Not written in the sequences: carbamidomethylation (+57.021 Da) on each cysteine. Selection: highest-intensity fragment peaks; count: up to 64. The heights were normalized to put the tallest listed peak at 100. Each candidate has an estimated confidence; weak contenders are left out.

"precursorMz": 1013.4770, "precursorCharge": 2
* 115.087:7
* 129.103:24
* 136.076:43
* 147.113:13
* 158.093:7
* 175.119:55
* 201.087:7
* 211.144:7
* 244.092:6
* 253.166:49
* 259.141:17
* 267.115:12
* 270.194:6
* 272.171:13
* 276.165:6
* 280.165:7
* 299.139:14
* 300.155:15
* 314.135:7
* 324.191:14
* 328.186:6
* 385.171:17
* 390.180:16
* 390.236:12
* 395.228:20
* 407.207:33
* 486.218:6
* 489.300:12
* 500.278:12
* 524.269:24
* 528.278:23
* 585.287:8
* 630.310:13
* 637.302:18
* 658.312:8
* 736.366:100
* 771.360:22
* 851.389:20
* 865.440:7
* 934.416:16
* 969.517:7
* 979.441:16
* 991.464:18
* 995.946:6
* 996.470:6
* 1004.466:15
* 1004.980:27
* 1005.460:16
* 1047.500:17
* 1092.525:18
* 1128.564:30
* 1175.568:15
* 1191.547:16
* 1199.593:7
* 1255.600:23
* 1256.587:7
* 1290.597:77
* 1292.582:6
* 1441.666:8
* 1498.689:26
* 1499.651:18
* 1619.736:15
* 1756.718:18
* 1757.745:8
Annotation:
175.119: y1 +R
276.165: y2 +T
407.207: y3 +M
637.302: y5 +TE
736.366: y6 +V
851.389: y7 +D
979.441: y8 +Q
1092.525: y9 +I
1255.600: y10 +Y
1441.666: y12 +GE
1498.689: y13 +G
270.194: b2 +LR
528.278: b4 +EE
771.360: b7 +GGE
934.416: b8 +Y
1047.500: b9 +I
524.269: b9++
1175.568: b10 +Q
1290.597: b11 +D
1619.736: b14 +VTE
158.093: y1-NH3
259.141: y2-NH3
390.180: y3-NH3
253.166: b2-NH3
1004.466: p-H2O++
1004.980: p-NH3++
244.092: internal QD
136.076: Imm-Y
Likeliest peptide: LREEGGEYIQDVTEMTR (prob. 99%)
Modified residues: none; Calculated mass: 2024.9473 Da; Intensity explained: 63%; Bonds covered: 12 of 16; Species: Neurospora crassa; Measured neutral mass: 2024.939 Da; Order taken from the database: L1-R2, G6-E7, T13-E14

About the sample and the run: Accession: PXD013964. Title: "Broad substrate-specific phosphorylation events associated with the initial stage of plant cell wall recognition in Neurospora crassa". The sample originates from Neurospora crassa. Conditions of this sample: strain: FGSC 2489; genotype: wild type; medium: Vogel's salts, pre-grown on 2% sucrose; treatment: D-galacturonic acid + L-rhamnose; dose: 1 mM each; time: 2 minute. The peptides come from proteins digested with trypsin. For these measurements the instrument was Q Exactive.